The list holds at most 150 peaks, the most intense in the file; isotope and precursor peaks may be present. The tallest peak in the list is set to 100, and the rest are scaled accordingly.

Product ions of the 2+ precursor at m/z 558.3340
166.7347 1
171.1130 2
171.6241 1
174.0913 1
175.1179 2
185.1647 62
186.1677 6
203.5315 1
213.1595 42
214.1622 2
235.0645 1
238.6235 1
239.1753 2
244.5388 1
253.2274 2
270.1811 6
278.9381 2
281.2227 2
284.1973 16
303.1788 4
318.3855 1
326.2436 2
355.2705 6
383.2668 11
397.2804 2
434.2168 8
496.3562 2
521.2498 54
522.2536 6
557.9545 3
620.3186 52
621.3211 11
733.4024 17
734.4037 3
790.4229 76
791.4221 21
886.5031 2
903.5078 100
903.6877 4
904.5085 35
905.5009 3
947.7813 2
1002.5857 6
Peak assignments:
175.12  y1 +R
303.18  y3 +AG
434.22  y4 +M
521.25  y5 +S
620.32  y6 +V
733.40  y7 +L
790.42  y8 +G
903.51  y9 +L
213.16  b2 +LV
326.24  b3 +L
383.27  b4 +G
185.16  a2
355.27  a4
171.11  internal-LG
270.18  internal-VLG
284.20  internal-LGL
186.17  a2 M+1
214.16  b2 M+1
522.25  y5 M+1
621.32  y6 M+1
734.40  y7 M+1
791.42  y8 M+1
904.51  y9 M+1
Sequence: LVLGLVSMAGR [near certain]
Modified residues: none
Chemical formula: C49H90N14O13S
Monoisotopic mass: 1114.6533 Da
Precursor error: +0.2 ppm
Cleavages seen: 8 of 10
Observed mass: 1114.653 Da
Order taken from the database: L1-V2, A9-G10

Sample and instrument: Sample source (organism): Homo sapiens. Cleaved with trypsin. Fragmented by HCD.